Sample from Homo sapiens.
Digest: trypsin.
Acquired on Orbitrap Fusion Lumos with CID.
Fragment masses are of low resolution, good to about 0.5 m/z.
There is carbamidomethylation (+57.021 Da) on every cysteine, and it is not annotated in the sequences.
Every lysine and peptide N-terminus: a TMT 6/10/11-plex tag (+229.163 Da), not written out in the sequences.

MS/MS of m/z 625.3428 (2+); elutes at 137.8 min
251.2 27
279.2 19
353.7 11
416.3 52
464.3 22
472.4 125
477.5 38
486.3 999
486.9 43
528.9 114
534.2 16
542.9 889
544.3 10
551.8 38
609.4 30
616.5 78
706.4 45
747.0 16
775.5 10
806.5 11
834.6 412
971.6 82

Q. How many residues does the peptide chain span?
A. It has 8 residues.

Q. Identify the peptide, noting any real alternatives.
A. LEAYQHLF (confidence 99%)

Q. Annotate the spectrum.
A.
* 279.2 = y2
* 416.3 = y3
* 472.4 = b2
* 706.4 = b4
* 834.6 = b5
* 971.6 = b6
* 486.3 = b6^2
* 542.9 = b7^2
* 616.5 = prec-H2O^2